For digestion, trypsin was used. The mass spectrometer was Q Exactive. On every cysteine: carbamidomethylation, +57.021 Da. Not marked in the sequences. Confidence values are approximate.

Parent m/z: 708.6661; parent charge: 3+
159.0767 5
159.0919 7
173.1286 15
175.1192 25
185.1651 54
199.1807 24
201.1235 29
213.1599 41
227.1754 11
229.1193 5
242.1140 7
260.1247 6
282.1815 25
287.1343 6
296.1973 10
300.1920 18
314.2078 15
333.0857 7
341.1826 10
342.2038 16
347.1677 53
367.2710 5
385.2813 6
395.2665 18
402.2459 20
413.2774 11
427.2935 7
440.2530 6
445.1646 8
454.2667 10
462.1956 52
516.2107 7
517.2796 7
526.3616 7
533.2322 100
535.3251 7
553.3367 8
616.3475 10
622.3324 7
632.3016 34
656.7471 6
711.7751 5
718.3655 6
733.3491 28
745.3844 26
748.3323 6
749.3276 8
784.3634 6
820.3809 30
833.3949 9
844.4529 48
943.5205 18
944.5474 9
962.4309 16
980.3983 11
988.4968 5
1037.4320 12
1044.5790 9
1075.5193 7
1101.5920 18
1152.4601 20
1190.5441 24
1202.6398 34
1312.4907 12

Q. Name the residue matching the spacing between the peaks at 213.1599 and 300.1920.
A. The difference is 87.0321, which corresponds to serine (S), residue mass 87.0320.

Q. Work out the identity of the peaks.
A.
533.2322 y5
185.1651 a2
347.1677 y3
462.1956 y4
213.1599 b2
632.3016 y6
820.3809 y8
201.1235 int LS
733.3491 y7
282.1815 b3-H2O
175.1192 y1
199.1807 int IL-CO
1152.4601 y11
395.2665 b4-H2O
300.1920 b3
314.2078 int LSI
173.1286 int LS-CO
1312.4907 y12
1037.4320 y10
413.2774 b4
227.1754 int IL
296.1973 int LSI-H2O
445.1646 y4-NH3
333.0857 int CN(deam)G
526.3616 b5
516.2107 y5-NH3
427.2935 int LSIL
385.2813 a4
287.1343 int SAQ
656.7471 y12²⁺
159.0767 int SA
711.7751 y13-H2O²⁺

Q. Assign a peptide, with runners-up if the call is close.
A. VLSILSAQCN(deam)GCSTVAN(deam)GDR
Est. probability: 99%
Alternative assignments: none close

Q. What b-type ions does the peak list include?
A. b2, b3, b4 and b5.

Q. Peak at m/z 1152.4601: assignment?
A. The annotation at m/z 1152.4601 is y11, which stands for the last 11 residues (NGCSTVANGDR), charge 1+.

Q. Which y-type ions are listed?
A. y1, y3, y4, y5, y6, y7, y8, y10, y11 and y12.